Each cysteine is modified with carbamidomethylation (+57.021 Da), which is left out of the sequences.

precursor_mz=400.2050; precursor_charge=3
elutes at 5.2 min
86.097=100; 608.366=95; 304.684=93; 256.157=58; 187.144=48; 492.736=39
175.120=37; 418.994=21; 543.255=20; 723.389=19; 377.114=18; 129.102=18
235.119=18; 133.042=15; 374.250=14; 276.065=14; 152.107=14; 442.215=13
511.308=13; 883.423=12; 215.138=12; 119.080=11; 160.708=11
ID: LTTCDPHAKR [secure]
Elemental formula: C49H83N17O16S
Theoretical neutral mass: 1197.5924 Da
Precursor mass error: +0.6 ppm
Cleavages seen: 8 of 9
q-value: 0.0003
Measured neutral mass: 1197.593 Da
Peak annotations:
m/z 86.097: imm(L/I)
m/z 133.042: imm(C(cam))
m/z 175.120: y1
m/z 187.144: a2
m/z 215.138: b2
m/z 235.119: internal PH
m/z 256.157: y4^2
m/z 276.065: internal CD
m/z 304.684: y5^2
m/z 374.250: y3
m/z 377.114: internal TCD
m/z 442.215: y7^2
m/z 492.736: y8^2
m/z 511.308: y4
m/z 543.255: y9^2
m/z 608.366: y5
m/z 723.389: y6
m/z 883.423: y7

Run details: Digestion protease: trypsin. Measurements were performed with Q Exactive HF as the instrument.